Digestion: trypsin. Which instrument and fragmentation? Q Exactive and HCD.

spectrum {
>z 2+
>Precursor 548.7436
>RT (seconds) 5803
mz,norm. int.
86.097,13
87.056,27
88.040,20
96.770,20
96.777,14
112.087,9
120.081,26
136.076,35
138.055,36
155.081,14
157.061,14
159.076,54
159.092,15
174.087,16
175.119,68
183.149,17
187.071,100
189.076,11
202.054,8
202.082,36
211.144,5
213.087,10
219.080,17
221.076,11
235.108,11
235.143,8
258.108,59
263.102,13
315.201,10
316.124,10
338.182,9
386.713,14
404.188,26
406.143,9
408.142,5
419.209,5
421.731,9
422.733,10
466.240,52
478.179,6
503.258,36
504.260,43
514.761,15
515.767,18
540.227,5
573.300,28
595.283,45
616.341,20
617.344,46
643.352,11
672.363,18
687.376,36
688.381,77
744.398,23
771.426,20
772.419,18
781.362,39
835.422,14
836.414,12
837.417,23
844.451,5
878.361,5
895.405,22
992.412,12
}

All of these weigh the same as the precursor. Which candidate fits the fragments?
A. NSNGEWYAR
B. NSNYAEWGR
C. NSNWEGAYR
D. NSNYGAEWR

Option C. Number of matched b and y ions: 5 for A, 5 for B, 8 for C and 5 for D.

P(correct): 99%
Matched peaks: 175.119 y1 | 338.182 y2 | 466.240 y4 | 595.283 y5 | 781.362 y6 | 895.405 y7 | 202.082 b2 | 316.124 b3 | 87.056 a1 | 174.087 a2 | 540.227 prec-NH3^2 | 258.108 int(EGA) | 112.087 imm(R-NH3) | 136.076 imm(Y) | 159.092 imm(W)